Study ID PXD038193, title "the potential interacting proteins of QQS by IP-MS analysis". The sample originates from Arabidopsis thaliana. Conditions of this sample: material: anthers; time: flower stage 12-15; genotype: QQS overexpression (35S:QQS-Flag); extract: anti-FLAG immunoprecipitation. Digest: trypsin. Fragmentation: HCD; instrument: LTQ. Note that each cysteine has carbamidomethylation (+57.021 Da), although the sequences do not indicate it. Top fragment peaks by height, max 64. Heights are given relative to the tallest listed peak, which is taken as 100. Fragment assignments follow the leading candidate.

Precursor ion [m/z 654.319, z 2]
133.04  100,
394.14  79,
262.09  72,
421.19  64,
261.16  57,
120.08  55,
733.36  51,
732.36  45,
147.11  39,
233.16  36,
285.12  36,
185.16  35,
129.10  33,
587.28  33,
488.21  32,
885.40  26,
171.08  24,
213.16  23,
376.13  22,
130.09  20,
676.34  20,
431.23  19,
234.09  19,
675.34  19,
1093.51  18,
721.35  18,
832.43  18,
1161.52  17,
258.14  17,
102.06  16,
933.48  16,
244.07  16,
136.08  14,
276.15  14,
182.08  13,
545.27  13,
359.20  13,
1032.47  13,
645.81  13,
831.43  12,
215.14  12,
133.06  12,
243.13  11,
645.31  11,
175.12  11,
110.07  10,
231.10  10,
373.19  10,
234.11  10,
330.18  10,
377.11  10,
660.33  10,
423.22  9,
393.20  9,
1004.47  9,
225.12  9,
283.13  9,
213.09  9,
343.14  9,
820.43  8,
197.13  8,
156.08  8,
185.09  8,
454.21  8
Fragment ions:
ion	m/z
y(1)+ +K	147.11
y(2)+ +E	276.15
y(3)+ +F	423.22
y(6)+ +PSN	721.35
y(7)+ +V	820.43
b(4)+	488.21
b(5)+ +V	587.28
b(8)+ +PSN	885.40
b(9)+ +F	1032.47
b(10)+ +E	1161.52
y(1)-H2O+	129.10
y(1)-NH3+	130.09
y(2)-H2O+	258.14
a(9)+	1004.47
precursor-H2O++	645.31
precursor-NH3++	645.81
immonium E	102.06
immonium F	120.08
Interpretation: SREDVPSNFEK (confident)
Observed mass: 1306.623 Da
Likely co-fragmented peptide: IVCTVGPSTNTR (2+, m/z 652.84): y(1)+ 175.12, b(2)+ 213.16, b(3)+ 373.19, y(6)+ 675.34, y(7)+ 732.36, y(8)+ 831.43